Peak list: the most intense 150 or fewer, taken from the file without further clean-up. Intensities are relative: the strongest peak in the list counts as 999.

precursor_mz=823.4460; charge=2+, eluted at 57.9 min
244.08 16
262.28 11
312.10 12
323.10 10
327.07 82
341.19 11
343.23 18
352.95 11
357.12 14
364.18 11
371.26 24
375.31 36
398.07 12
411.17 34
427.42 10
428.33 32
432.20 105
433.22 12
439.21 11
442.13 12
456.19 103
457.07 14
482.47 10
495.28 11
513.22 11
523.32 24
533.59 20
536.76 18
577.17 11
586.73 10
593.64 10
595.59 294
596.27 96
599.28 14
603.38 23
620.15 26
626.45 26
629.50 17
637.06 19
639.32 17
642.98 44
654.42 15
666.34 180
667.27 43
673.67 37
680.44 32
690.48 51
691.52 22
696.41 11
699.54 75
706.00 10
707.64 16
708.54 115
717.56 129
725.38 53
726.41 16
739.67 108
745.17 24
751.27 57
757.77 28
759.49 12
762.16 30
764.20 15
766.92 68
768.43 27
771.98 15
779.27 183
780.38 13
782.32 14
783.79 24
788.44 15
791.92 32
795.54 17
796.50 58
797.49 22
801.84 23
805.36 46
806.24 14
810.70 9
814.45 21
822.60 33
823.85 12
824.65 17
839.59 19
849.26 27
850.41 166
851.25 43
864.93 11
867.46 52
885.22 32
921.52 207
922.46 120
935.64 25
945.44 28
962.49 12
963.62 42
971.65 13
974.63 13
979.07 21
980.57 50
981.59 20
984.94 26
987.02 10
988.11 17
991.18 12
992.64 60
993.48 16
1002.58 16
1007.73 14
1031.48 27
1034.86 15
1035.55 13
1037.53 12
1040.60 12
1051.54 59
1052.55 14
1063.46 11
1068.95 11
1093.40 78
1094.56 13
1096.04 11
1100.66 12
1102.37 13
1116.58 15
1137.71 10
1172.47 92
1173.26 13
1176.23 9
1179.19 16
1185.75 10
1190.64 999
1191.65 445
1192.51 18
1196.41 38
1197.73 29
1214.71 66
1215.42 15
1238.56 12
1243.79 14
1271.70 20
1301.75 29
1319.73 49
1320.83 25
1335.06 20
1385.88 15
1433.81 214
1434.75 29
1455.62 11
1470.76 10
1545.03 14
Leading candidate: IVNEPTAAALAYGLDK
ID confidence: 0.90
Alternatives: LVNEPTAAALAYGLDK - 0.10
These differ only by I and L, which have the same mass.
Chemical formula: C74H120N18O24 | Theoretical neutral mass: 1644.8723 Da | Precursor mass error: +3.1 ppm | Explained intensity: 62% | Residues whose order the peaks leave open: P5-T6, L14-K16
Identified fragments (first sequence): b3 = 327.07 | y3 = 375.31 | a4 = 428.33 | y4 = 432.20 | y4 iso1 = 433.22 | b4 = 456.19 | b4 iso1 = 457.07 | y12 2+ = 596.27 | a6 = 626.45 | y6 = 666.34 | y6 iso1 = 667.27 | b7-NH3 or y14-H2O 2+ = 708.54 | y14 2+ = 717.56 | b7 = 725.38 | b7 iso1 = 726.41 | y15 2+ = 766.92 | a8 = 768.43 | y7 or b8-NH3 = 779.27 | b8 = 796.50 | b8 iso1 = 797.49 | precursor-H2O 2+ = 814.45 | y8 = 850.41 | y8 iso1 = 851.25 | b9 = 867.46 | y9 = 921.52 | y9 iso1 = 922.46 | b10-NH3 = 963.62 | b10 = 980.57 | b10 iso1 = 981.59 | y10 = 992.64 | y10 iso1 = 993.48 | b11 = 1051.54 | b11 iso1 = 1052.55 | y12 = 1190.64 | y12 iso1 = 1191.65 | b12-NH3 = 1197.73 | b12 = 1214.71 | y13-H2O = 1301.75 | y13 = 1319.73 | y13 iso1 = 1320.83 | y14 = 1433.81 | y14 iso1 = 1434.75

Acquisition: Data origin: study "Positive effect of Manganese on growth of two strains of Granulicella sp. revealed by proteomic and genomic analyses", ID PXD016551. The analysed material came from Granulicella sp. Sample conditions: strain: WH15; genome: CP042596; material: cells (cytosolic protein extract); time: day 4 of growth; medium: PSYL5 medium. Protease used: trypsin. Run on LTQ Orbitrap Velos, fragmented with CID. Fragment m/z values are accurate only to about 0.5.